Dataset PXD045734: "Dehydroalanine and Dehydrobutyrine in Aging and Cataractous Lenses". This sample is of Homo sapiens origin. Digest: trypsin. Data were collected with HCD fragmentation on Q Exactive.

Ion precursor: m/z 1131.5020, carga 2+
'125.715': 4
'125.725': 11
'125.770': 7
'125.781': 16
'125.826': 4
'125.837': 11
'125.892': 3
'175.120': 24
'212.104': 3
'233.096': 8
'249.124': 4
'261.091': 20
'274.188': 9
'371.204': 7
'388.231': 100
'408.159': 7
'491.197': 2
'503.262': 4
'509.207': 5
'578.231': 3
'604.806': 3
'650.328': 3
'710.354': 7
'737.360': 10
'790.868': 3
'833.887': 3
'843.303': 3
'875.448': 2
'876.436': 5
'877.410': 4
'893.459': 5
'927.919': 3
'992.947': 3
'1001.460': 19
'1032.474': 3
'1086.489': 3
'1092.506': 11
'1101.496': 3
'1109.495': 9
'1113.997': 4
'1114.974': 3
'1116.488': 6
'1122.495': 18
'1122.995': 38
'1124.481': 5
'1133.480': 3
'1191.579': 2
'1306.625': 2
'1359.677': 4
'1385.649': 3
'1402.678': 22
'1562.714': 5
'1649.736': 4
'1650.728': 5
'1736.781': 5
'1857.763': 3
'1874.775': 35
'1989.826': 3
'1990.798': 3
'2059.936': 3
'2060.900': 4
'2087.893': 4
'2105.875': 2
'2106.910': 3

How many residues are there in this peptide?
Length: 19 residues.

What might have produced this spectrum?
MEFTSSC[Carbamidomethyl]PNVSERSFDNVR
ID confidence: 99%
Could also be: none

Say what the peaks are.
175.120 = y1; 212.104 = int PN; 233.096 = a2; 249.124 = int FT; 261.091 = b2; 274.188 = y2; 371.204 = y3-NH3; 388.231 = y3; 408.159 = b3; 491.197 = b4-H2O; 503.262 = y4; 509.207 = b4; 578.231 = b5-H2O; 604.806 = y10++; 650.328 = y5; 710.354 = y12++; 737.360 = y6; 833.887 = y14++; 843.303 = b7; 875.448 = y7-H2O; 876.436 = y7-NH3; 877.410 = y15++; 893.459 = y7; 927.919 = y16++; 992.947 = y17-NH3++; 1001.460 = y17++; 1092.506 = y9-NH3; 1122.495 = parent-H2O++; 1122.995 = parent-NH3++; 1191.579 = y10-NH3; 1402.678 = y12-NH3; 1562.714 = y13-NH3; 1649.736 = y14-NH3; 1650.728 = y14-NH3 M+1; 1736.781 = y15-NH3; 1857.763 = b16-NH3; 1874.775 = b16; 2087.893 = b18